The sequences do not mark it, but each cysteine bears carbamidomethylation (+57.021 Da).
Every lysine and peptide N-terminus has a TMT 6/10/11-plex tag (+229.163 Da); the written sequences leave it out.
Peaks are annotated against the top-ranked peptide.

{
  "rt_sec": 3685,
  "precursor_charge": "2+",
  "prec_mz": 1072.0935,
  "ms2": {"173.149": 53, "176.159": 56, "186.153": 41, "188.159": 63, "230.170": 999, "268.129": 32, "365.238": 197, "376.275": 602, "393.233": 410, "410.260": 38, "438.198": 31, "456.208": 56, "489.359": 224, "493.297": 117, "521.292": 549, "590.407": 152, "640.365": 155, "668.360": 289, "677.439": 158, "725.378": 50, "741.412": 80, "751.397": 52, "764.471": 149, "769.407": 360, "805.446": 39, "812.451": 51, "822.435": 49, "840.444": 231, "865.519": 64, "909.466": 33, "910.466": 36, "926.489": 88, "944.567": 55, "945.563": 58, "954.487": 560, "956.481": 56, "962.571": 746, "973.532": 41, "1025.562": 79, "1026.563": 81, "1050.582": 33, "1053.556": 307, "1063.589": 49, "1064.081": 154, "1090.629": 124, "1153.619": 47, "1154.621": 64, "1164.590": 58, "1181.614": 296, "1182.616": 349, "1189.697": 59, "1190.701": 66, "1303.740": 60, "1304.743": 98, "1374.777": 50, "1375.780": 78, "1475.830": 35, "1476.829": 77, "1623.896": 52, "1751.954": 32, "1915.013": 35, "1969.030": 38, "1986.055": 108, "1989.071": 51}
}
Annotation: intact tag 230.170, a1 365.238, y1 376.275, b1 393.233, y2 489.359, a2 493.297, b2 521.292, y3 590.407, a3 640.365, b3 668.360, y4 677.439, a4 741.412, b4-H2O 751.397, y5 764.471, b4 769.407, a5 812.451, b5-H2O 822.435, b5 840.444, y6 865.519, a6 926.489, y7-H2O 944.567, y7-H2O 13C 945.563, b6 954.487, y7 962.571, a7 1025.562, a7 13C 1026.563, b7 1053.556, parent-NH3++ 1063.589, y8 1090.629, a8 1153.619, a8 13C 1154.621, b8-NH3 1164.590, b8 1181.614, b8 13C 1182.616, y9 1189.697, y9 13C 1190.701, y10 1303.740, y11 1374.777, y11 13C 1375.780, y12 1475.830
Peptide: YQFTANVQPTSSTIK
How sure: 99%
Modified residues: only the fixed ones | Chemical formula: C91[13C]8H157N21[15N]2O29 | Precursor error: -0.1 ppm | Protein: Apolipophorins (apolpp, Q9V496) | Protein positions: 2121-2135 | Observed mass: 2142.172 Da | Order not fixed by the main ion series: none

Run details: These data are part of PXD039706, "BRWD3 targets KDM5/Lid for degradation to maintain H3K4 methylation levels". The sample was taken from Drosophila melanogaster. Sample details: material: embryos; time: 18-24 h after egg laying; extract: anti-HA immunoprecipitation; mixed conditions: BRWD3-HA IP and Oregon-R control IP, 3 replicates each. Peptides were produced with trypsin as the protease. The spectra come from Orbitrap Fusion, and fragmentation was by HCD.